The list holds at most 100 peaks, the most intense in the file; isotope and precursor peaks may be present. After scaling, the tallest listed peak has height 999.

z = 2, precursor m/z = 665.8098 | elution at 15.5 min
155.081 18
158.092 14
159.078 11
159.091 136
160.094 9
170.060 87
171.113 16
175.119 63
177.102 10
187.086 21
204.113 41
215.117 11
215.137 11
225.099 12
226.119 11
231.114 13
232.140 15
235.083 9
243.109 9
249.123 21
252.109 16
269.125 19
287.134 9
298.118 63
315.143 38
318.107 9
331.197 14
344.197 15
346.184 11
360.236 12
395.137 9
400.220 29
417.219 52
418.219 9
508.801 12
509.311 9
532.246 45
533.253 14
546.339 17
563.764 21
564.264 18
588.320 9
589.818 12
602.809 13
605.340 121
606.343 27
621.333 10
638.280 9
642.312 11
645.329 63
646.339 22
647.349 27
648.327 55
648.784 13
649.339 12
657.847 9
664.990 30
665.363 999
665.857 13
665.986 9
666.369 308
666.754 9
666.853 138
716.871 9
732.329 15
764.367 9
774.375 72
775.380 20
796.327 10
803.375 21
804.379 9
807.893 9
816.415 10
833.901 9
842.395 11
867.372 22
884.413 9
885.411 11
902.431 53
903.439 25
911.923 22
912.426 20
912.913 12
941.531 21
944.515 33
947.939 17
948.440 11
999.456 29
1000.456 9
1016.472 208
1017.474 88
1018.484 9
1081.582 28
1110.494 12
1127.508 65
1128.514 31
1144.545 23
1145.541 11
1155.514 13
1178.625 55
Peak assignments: y1 +R at 175.119, y2 +G at 232.140, y3 +N at 346.184, y4 +A at 417.219, y5 +D at 532.246, y6 +L at 645.329, y7 +E at 774.375, y8 +Q at 902.431, y9 +N at 1016.472, y10 +Q at 1144.545, b2 +WQ at 315.143, y1-NH3 at 158.092, y2-NH3 at 215.117, y8-H2O at 884.413, y8-NH3 at 885.411, y9-NH3 at 999.456, y10-NH3 at 1127.508, y10-H2O++ at 563.764, b2-NH3 at 298.118, internal QN at 243.109, immonium W at 159.091, immonium W 13C at 160.094, y4 13C at 418.219, y5 13C at 533.253, y10-H2O++ 13C at 564.264, y7 13C at 775.380, y8 13C at 903.439, y9-NH3 13C at 1000.456, y9 13C at 1017.474, y9 13C2 at 1018.484, y10-NH3 13C at 1128.514, y10 13C at 1145.541
Best hit: WQNQELDANGR [99%]
Modified residues: none; Precursor error: -0.8 ppm; Explained intensity: 32%; Bond coverage: 10 of 10; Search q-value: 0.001; Order not fixed by the main ion series: none

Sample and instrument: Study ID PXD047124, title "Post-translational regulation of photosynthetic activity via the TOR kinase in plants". Taxon: Nicotiana benthamiana. The proteins had been digested by trypsin. These are HCD spectra acquired on Q Exactive.